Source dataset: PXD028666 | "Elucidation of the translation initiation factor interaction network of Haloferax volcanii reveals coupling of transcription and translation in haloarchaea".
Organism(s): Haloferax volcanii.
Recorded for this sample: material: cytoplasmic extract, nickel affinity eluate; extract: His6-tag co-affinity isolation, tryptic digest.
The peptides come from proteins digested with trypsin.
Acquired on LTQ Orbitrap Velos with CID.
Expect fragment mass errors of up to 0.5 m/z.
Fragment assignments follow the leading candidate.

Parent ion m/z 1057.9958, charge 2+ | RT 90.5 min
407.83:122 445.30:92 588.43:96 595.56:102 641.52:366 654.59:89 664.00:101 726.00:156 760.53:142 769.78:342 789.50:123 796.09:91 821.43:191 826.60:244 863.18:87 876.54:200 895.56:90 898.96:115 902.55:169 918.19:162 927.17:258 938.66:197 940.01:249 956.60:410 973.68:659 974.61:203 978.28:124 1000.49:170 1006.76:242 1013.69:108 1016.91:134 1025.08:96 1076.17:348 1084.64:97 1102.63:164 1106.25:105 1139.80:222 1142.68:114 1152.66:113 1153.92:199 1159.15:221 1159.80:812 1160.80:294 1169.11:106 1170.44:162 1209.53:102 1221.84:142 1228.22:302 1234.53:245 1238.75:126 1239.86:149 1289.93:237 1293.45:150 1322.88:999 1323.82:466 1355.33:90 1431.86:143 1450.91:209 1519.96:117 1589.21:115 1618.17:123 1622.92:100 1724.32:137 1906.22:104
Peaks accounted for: 1322.88 y11, 1159.80 y10, 973.68 y8, 1323.82 y11 M+1, 956.60 b8, 641.52 y5, 769.78 y13^2+ or y6, 1160.80 y10 M+1, 927.17 y16^2+, 826.60 y7, 1450.91 y12, 974.61 y8 M+1, 938.66 b8-18, 1102.63 y9, 726.00 y12^2+, 1519.96 y13-18, 1142.68 b10, 1013.69 b9
Peptide: FDEVSSKYGEFGQFYVGR, high
Modifications: none | Formula: C98H135N23O30 | Mass error: +1.2 ppm | Explained intensity: 47% | Backbone bonds with an ion: 8 of 17 | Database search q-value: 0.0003